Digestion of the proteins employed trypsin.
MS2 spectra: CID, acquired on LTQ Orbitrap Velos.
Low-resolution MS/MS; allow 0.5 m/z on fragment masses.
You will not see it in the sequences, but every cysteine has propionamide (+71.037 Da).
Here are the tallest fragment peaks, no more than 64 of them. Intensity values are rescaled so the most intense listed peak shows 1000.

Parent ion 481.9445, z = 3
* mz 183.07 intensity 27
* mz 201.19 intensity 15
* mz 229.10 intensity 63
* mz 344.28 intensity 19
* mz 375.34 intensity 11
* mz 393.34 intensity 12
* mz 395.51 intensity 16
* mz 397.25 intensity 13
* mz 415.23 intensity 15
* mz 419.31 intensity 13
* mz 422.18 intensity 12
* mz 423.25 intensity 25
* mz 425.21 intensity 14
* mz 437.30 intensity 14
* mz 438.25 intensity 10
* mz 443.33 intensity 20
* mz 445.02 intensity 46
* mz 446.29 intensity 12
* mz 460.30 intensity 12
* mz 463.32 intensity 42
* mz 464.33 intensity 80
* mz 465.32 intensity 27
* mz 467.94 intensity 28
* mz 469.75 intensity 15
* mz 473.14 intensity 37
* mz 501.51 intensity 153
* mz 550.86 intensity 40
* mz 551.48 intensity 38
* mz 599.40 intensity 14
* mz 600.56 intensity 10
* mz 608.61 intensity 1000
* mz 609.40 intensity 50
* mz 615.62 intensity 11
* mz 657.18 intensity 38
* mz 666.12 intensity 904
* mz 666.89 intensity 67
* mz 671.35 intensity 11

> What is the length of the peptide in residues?
Residue count: 12.

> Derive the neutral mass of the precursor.
Evaluating 3 × (m/z − 1.00728) gives 1442.812 Da.

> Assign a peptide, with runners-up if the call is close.
IDDVIVFRPLEK
Conf.: 99%

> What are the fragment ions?
608.61 [y10 2+], 666.12 [y11 2+], 501.51 [y8 2+], 229.10 [b2], 445.02 [y7 2+], 550.86 [y9 2+], 443.33 [b4]

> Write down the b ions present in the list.
b2 and b4.

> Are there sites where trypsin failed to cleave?
Count: 0.

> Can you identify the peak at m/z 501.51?
The ion y8 2+ accounts for m/z 501.51: the last 8 residues (IVFRPLEK), charge 2+.